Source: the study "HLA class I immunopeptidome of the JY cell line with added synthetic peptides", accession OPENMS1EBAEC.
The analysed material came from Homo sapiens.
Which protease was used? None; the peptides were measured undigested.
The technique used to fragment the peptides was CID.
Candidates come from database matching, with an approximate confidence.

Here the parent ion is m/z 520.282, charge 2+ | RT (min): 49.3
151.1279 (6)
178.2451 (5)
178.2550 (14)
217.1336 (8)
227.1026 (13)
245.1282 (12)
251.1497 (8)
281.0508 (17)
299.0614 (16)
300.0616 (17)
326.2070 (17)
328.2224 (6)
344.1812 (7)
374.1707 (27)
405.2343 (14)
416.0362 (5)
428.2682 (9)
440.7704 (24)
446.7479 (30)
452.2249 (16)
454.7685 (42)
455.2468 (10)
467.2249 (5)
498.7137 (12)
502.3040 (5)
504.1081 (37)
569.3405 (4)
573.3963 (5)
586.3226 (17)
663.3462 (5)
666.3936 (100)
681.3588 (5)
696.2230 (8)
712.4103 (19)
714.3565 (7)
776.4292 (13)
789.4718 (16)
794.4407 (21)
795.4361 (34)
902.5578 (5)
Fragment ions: y6 666.3936, y7 795.4361, y8^2 446.7479, b3 374.1707, y3 326.2070, b2 245.1282, a2 217.1336, b6 714.3565, y5 569.3405
Sequence: FPEPSRPPL (0.99)
Modified residues: none; Monoisotopic mass: 1038.5498 Da; Matched intensity: 37%; Bonds covered: 5 of 8; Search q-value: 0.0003; Source protein: FH1/FH2 domain-containing protein 3 (FHOD3, Q2V2M9); Protein positions: 22-30; Protein's organism: Homo sapiens; Observed mass: 1038.549 Da
Looks chimeric with: HLTDITLKV (2+), giving b2 251.1497, b4 467.2249, y5 573.3963, b6 681.3588, y7 789.4718, b7 794.4407, y8 902.5578